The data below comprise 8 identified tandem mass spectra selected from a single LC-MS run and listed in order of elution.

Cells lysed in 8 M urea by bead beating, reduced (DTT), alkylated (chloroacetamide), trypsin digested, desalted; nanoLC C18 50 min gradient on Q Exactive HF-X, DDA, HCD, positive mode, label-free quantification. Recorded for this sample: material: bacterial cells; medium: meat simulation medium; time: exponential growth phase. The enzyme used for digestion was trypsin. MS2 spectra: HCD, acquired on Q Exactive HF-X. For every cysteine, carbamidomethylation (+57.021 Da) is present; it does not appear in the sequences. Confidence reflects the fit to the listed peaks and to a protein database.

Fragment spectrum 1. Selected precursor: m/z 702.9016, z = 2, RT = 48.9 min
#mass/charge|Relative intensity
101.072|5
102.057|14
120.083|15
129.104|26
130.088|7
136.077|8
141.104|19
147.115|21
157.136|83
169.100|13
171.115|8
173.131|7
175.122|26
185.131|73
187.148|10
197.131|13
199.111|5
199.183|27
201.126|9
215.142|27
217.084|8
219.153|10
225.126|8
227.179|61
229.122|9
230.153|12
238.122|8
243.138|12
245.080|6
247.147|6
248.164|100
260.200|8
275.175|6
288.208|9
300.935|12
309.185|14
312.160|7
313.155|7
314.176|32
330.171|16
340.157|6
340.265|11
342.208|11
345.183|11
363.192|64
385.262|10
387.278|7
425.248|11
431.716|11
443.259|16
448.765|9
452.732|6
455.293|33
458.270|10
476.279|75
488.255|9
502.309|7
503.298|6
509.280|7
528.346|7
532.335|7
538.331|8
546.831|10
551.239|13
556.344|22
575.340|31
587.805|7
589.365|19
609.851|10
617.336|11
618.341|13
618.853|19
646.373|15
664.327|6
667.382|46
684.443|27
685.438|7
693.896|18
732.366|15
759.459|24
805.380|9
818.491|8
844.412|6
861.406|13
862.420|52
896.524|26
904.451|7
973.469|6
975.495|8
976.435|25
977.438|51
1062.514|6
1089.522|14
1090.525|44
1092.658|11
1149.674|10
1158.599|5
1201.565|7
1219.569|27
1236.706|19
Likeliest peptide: APSGPVHLNFPLR
Estimated confidence: 0.99
Peak annotations: y(1) 175.12, y(2) 288.21, y(3) 385.26, y(4) 532.34, y(5) 646.37, y(6) 759.46, y(7) 896.52, y(7)^2+ 448.77, y(9) 1092.66, y(9)^2+ 546.83, y(10) 1149.67, y(10)^2+ 575.34, y(11) 1236.71, y(11)^2+ 618.85, y(12)^2+ 667.38, b(2) 169.10, b(4) 313.16, b(6) 509.28, y(11)-H2O^2+ 609.85, b(3)-H2O 238.12, a(2) 141.10, precursor-H2O^2+ 693.90, Imm-F 120.08
Further peaks fit a co-eluting peptide: ALELDEDDDVLR/2 at m/z 701.85, with b(2) 185.13, b(3) 314.18, y(3) 387.28, y(4) 502.31, y(5) 617.34, y(6) 732.37, y(7) 861.41, y(8) 976.44, y(9) 1089.52

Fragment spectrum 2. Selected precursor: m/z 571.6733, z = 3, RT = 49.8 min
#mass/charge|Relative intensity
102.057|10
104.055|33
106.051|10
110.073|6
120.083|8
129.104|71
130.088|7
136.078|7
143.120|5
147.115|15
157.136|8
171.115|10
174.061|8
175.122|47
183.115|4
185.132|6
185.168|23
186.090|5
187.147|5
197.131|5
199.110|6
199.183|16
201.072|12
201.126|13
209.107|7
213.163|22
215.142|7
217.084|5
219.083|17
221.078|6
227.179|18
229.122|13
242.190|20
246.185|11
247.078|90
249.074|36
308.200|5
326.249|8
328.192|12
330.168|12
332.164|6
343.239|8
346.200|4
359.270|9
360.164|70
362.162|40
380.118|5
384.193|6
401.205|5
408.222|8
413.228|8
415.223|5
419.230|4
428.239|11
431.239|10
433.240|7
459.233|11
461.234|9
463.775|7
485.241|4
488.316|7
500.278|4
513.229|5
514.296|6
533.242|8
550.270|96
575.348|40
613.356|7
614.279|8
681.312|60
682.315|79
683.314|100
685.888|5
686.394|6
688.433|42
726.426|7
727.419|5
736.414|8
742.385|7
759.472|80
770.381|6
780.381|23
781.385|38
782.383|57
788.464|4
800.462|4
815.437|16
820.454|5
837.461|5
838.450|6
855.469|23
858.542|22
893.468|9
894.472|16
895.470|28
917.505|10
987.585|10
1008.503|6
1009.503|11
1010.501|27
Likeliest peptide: IKTPTGQEVALSELVK
Estimated confidence: 0.99
Peak annotations: y(1) 147.12, y(2) 246.19, y(3) 359.27, y(4) 488.32, y(5) 575.35, y(6) 688.43, y(7) 759.47, y(8) 858.54, y(9) 987.59, y(13)^2+ 685.89, y(14)^2+ 736.41, y(15)^2+ 800.46, b(2) 242.19, b(3) 343.24, b(7) 726.43, b(8) 855.47, b(8)^2+ 428.24, b(12)^2+ 613.36, y(1)-H2O 129.10, y(1)-NH3 130.09, b(8)-H2O 837.46, b(8)-NH3 838.45, b(8)-H2O^2+ 419.23, Imm-E 102.06, y(13)^2+ 13C 686.39
Further peaks fit a co-eluting peptide: MDLVMPYDR/2 at m/z 570.27, with y(1) 175.12, b(2) 247.08, b(3) 360.16, b(4) 459.23, y(4) 550.27, y(5) 681.31, y(6) 780.38, y(7) 893.47, y(8) 1008.50

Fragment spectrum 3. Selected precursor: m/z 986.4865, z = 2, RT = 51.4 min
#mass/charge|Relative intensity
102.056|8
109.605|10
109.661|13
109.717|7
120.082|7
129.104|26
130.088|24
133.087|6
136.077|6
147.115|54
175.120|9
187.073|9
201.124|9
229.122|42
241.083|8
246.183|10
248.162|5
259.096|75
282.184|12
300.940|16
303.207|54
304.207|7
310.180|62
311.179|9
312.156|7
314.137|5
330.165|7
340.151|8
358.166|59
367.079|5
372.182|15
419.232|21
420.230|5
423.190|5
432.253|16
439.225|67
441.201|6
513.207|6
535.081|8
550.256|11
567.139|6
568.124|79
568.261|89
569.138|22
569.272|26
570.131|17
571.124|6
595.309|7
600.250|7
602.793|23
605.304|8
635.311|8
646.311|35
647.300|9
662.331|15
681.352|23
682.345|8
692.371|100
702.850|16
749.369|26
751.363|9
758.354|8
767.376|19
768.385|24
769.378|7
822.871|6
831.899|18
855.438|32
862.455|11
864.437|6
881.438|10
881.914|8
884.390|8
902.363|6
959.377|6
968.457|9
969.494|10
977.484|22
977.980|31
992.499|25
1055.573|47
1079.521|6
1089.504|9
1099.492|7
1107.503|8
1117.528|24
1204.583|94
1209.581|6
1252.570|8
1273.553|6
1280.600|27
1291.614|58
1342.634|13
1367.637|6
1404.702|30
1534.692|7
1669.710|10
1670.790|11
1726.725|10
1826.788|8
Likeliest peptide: (-17.03)-QVVEELSPDHYPYEGVK
Estimated confidence: 0.99
Peak annotations: y(1) 147.12, y(2) 246.18, y(3) 303.21, y(4) 432.25, y(6) 692.37, y(7) 855.44, y(8) 992.50, y(10) 1204.58, y(10)^2+ 602.79, y(11) 1291.61, y(11)^2+ 646.31, y(12) 1404.70, y(12)^2+ 702.85, y(13)^2+ 767.38, y(14)^2+ 831.90, y(15)^2+ 881.44, b(3) 310.18, b(4) 439.23, b(6) 681.35, b(7) 768.39, b(10) 1117.53, b(11) 1280.60, y(1)-H2O 129.10, y(1)-NH3 130.09, y(9)-H2O 1089.50, b(5)-H2O 550.26, b(7)-NH3 751.36, a(3) 282.18, precursor-H2O^2+ 977.48, precursor-NH3^2+ 977.98, internal-EG 187.07, internal-LS 201.12, internal-VE 229.12, internal-EE 259.10, internal-VEE 358.17, internal-EEL 372.18, Imm-E 102.06, Imm-Y 136.08

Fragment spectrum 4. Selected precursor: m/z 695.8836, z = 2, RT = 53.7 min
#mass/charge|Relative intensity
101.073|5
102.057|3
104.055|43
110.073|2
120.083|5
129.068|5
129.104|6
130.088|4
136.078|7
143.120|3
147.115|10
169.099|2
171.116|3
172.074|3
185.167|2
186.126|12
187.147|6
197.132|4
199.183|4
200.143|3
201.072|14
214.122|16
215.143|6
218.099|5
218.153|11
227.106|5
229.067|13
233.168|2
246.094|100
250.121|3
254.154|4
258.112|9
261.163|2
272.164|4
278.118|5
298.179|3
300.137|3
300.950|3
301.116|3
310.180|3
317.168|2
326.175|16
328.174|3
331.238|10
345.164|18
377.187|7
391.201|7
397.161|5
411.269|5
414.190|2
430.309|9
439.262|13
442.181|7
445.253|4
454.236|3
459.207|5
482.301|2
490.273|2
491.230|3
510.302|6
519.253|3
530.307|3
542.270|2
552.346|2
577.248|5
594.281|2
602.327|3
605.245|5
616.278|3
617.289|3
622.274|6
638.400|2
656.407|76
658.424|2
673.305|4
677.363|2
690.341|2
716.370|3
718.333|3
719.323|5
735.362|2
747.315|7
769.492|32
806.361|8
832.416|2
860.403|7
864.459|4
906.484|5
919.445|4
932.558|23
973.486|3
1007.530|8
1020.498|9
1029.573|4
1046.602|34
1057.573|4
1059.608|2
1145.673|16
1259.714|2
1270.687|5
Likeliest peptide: MNVNYLPEVIAK
Estimated confidence: 0.99
Peak annotations: y(1) 147.12, y(2) 218.15, y(3) 331.24, y(4) 430.31, y(6) 656.41, y(7) 769.49, y(8) 932.56, y(9) 1046.60, y(10) 1145.67, y(11) 1259.71, b(2) 246.09, b(3) 345.16, b(4) 459.21, b(5) 622.27, b(6) 735.36, b(7) 832.42, y(1)-H2O 129.10, y(1)-NH3 130.09, y(2)-H2O 200.14, y(6)-H2O 638.40, y(9)-NH3 1029.57, b(2)-NH3 229.07, b(4)-NH3 442.18, b(5)-NH3 605.25, b(6)-NH3 718.33, a(2) 218.10, a(3) 317.17, a(5) 594.28, internal-NV-CO 186.13, internal-NV 214.12, internal-PE 227.11, internal-NY-CO 250.12, internal-NY 278.12, internal-PEV 326.18, internal-VNY 377.19, internal-NYL 391.20, internal-LPEV 439.26, internal-VNYL 490.27, internal-NVNY 491.23, internal-PEVIA 510.30, Imm-E 102.06, Imm-M 104.06, Imm-Y 136.08
Further peaks fit a co-eluting peptide: DRDTQMLLQQETMALYK/3 at m/z 695.35, with y(2) 310.18, b(5) 616.28, b(6) 747.32, b(7) 860.40, b(8) 973.49

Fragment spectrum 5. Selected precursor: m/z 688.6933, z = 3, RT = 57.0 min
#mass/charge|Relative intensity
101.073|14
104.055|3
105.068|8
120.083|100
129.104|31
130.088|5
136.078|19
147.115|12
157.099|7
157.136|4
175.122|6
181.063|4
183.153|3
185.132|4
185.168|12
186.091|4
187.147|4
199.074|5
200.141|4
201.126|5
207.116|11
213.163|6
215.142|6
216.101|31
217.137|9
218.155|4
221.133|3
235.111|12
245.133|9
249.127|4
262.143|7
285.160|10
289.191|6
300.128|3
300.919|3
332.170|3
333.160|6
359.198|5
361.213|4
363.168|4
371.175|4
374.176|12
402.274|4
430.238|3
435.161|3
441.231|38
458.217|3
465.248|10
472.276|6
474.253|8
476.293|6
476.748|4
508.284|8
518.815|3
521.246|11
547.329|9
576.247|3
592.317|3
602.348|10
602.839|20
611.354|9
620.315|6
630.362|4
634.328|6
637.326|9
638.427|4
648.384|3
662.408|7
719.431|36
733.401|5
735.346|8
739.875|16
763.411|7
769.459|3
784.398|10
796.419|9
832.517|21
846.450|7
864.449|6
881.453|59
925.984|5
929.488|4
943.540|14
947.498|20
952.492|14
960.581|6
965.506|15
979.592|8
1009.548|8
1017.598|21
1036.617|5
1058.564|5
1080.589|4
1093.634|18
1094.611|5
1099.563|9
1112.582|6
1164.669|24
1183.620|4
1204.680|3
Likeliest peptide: KYAIATDTTFAPFEFVDK
Estimated confidence: 0.99
Peak annotations: y(1) 147.12, y(2) 262.14, y(3) 361.21, y(4) 508.28, y(5) 637.33, y(6) 784.40, y(7) 881.45, y(7)^2+ 441.23, y(8) 952.49, y(8)^2+ 476.75, y(9) 1099.56, b(4) 476.29, b(5) 547.33, b(6) 648.38, b(7) 763.41, b(8) 864.45, b(9) 965.51, b(10) 1112.58, b(11) 1183.62, b(11)^2+ 592.32, y(1)-H2O 129.10, y(1)-NH3 130.09, b(6)-H2O 630.36, b(8)-H2O 846.45, b(9)-H2O 947.50, b(9)-H2O^2+ 474.25, internal-PFE 374.18, internal-PFEF 521.25, internal-PFEFV 620.32, internal-PFEFVD 735.35, Imm-F 120.08, Imm-Y 136.08
Further peaks fit a co-eluting peptide: DGFDPIVGFAPDK/2 at m/z 689.35, with y(3) 359.20, y(4) 430.24, y(6) 634.33, y(7) 733.40, y(9) 943.54, y(10) 1058.56

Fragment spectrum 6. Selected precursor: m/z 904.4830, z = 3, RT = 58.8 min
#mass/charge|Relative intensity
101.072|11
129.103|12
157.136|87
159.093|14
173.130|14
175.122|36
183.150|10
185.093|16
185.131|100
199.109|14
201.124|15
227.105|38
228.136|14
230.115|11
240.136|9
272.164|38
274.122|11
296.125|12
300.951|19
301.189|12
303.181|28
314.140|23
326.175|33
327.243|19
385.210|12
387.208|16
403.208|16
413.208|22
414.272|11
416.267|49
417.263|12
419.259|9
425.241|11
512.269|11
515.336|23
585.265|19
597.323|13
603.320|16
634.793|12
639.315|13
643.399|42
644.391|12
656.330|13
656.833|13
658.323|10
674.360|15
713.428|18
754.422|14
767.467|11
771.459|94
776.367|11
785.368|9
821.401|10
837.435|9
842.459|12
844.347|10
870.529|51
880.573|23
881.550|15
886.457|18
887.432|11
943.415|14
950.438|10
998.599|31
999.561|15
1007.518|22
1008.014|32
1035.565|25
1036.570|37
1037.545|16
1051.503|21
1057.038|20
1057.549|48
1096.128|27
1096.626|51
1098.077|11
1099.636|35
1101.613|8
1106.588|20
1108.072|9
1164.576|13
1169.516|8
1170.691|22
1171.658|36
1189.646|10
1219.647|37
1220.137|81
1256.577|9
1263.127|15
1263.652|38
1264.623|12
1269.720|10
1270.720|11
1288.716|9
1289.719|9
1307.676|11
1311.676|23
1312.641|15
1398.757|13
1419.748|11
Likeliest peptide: SLGGAIIHPTIEVMQLTEM(+15.99)ASINNR
Estimated confidence: 0.90
Peak annotations: y(1) 175.12, y(3) 403.21, y(5) 603.32, y(6) 674.36, y(7) 821.40, y(8) 950.44, y(9) 1051.50, y(10) 1164.58, b(2) 201.12, b(12) 1189.65, b(13) 1288.72, b(14) 1419.75, b(3)-H2O 240.14, b(12)-H2O 1171.66, b(13)-H2O 1270.72, a(2) 173.13, Imm-Q 101.07, b(13) 13C 1289.72

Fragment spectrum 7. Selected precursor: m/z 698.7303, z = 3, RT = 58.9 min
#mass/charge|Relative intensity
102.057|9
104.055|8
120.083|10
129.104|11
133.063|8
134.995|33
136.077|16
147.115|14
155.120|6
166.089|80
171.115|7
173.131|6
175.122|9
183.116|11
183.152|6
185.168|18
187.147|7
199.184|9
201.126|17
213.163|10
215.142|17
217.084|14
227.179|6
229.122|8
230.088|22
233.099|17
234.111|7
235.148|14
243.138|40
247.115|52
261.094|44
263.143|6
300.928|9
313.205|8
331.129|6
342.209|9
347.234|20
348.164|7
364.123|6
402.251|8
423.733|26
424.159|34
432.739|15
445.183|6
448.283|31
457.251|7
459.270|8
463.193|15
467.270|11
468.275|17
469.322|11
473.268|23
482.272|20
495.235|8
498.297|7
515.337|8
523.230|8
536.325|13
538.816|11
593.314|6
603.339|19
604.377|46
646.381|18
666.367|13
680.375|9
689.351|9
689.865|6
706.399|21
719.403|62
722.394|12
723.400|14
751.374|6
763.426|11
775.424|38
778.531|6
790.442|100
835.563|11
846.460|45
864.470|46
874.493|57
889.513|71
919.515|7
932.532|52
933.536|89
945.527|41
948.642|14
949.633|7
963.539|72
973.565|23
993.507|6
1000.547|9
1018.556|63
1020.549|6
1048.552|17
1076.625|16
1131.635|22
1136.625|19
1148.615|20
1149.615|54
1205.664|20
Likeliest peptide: VLGHEGIGTVIEVADGVTSLK
Estimated confidence: 0.99
Peak annotations: y(1) 147.12, y(3) 347.23, y(4) 448.28, y(6) 604.38, y(7) 719.40, y(8) 790.44, y(9) 889.51, y(10) 1018.56, y(11) 1131.64, b(2) 213.16, b(6) 593.31, b(7) 706.40, b(8) 763.43, b(9) 864.47, b(9)^2+ 432.74, b(10) 963.54, b(10)^2+ 482.27, b(11) 1076.63, b(11)^2+ 538.82, b(12) 1205.66, b(12)^2+ 603.34, y(1)-H2O 129.10, y(10)-H2O 1000.55, b(9)-H2O 846.46, b(9)-H2O^2+ 423.73, b(10)-H2O 945.53, b(10)-H2O^2+ 473.27, a(2) 185.17, internal-LG 171.12, internal-TV-CO 173.13, internal-TV-H2O 183.12, internal-TV 201.13, internal-IE-CO 215.14, internal-EV 229.12, internal-IE 243.14, internal-VIE 342.21, Imm-E 102.06
Further peaks fit a co-eluting peptide: VM(+15.99)TDPIADFLTR/2 at m/z 697.86, with y(1) 175.12, b(2) 247.12, b(3) 348.16, b(4) 463.19, y(4) 536.33, y(6) 722.39, y(8) 932.53, y(10) 1148.62

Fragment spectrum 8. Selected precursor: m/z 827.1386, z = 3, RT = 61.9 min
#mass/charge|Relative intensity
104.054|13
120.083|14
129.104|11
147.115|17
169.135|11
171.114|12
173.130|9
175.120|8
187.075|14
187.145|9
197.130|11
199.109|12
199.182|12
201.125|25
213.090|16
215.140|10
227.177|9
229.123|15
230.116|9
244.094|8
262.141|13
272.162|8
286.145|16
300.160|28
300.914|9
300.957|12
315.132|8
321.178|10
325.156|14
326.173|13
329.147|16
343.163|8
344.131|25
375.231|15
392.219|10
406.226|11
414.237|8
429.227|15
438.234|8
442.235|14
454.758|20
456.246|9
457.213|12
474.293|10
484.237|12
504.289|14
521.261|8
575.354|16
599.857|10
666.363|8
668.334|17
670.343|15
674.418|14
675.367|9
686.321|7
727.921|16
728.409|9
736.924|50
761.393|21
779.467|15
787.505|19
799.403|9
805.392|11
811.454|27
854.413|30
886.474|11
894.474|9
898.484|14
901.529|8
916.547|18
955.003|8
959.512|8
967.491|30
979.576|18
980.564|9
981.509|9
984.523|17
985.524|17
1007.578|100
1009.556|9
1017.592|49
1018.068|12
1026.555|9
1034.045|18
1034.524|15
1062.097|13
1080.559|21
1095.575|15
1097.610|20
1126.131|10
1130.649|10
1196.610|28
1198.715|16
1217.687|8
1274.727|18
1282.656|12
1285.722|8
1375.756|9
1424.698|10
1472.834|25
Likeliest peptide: LDGAAQRVPVPTGSLTELVTVLDK
Estimated confidence: 0.90
Peak annotations: y(1) 147.12, y(2) 262.14, y(3) 375.23, y(4) 474.29, y(5) 575.35, y(6) 674.42, y(7) 787.51, y(8) 916.55, y(9) 1017.59, y(10) 1130.65, y(11) 1217.69, y(12) 1274.73, y(13) 1375.76, y(14) 1472.83, y(14)^2+ 736.92, y(20)^2+ 1062.10, y(21)^2+ 1097.61, y(22)^2+ 1126.13, b(2) 229.12, b(3) 286.15, b(8) 811.45, b(8)^2+ 406.23, b(9)^2+ 454.76, b(10) 1007.58, b(10)^2+ 504.29, b(14)^2+ 675.37, y(1)-H2O 129.10, y(14)-H2O^2+ 727.92, y(14)-NH3^2+ 728.41, y(19)-NH3^2+ 1018.07, b(14)-H2O^2+ 666.36, b(18)-H2O^2+ 894.47, a(2) 201.13, a(10) 979.58, internal-DGA 244.09, internal-DGAA 315.13, internal-PTGS 343.16, internal-PTGSL 456.25
Further peaks fit a co-eluting peptide: MPDITQIWFEASSK/2 at m/z 826.91, with y(3) 321.18, b(3) 344.13, y(4) 392.22, b(4) 457.21, y(5) 521.26, y(6) 668.33, b(6) 686.32, b(7) 799.40, y(7) 854.41, y(8) 967.49, y(10) 1196.61